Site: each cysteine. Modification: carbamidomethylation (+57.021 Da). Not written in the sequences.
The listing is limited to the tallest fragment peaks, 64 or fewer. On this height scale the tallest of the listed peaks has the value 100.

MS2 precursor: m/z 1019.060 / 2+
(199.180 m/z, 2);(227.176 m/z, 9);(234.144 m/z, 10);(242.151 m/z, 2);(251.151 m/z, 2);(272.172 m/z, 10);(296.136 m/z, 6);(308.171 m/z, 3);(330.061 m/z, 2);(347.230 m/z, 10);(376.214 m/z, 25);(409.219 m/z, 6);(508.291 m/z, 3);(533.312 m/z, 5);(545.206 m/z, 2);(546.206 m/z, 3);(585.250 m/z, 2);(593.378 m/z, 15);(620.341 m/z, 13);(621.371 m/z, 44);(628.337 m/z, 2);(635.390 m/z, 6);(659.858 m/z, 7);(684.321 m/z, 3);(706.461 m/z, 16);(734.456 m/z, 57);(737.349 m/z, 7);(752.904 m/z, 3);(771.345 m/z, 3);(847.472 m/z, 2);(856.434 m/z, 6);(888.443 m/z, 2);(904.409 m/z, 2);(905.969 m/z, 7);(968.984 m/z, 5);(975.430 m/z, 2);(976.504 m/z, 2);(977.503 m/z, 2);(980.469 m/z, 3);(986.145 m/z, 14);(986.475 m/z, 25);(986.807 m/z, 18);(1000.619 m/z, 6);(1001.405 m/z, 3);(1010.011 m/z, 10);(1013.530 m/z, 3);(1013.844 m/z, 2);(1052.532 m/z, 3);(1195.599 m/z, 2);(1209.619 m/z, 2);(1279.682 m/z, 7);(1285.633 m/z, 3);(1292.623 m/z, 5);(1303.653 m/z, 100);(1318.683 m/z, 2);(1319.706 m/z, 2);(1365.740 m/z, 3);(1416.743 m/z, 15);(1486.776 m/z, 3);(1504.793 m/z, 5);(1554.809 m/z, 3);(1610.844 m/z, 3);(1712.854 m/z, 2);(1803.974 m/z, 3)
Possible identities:
* LLVTGHIPTEEQVSWLSK - very high
Formula: C93H149N23O28
Theoretical neutral mass: 2036.0942 Da
Protein's organism: Homo sapiens
Interpreted peaks: 1303.653 y11; 734.456 b7; 621.371 b6; 706.461 a7; 593.378 a6; 1416.743 y12; 620.341 y5; 234.144 y2; 347.230 y3; 227.176 b2; 659.858 b12^2; 905.969 y16^2; 296.136 TGH internal; 409.219 TGHI internal; 856.434 y15^2; 1504.793 b14; 533.312 y4; 1285.633 y11-H2O; 308.171 GHI internal; 752.904 b14^2; 1610.844 y14; 1486.776 b14-H2O; 1803.974 b16; 684.321 PTEEQV internal; 199.180 a2; 1318.683 b12; 977.503 y8 13C; 251.151 HI internal; 585.250 PTEEQ internal; 976.504 y8; 847.472 y7

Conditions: The biological source of the sample is Homo sapiens. Sample conditions: material: cell lysate tryptic digest; method: 1D RP UHPLC-MS/MS, 240 min gradient. Fragment ions were generated by HCD.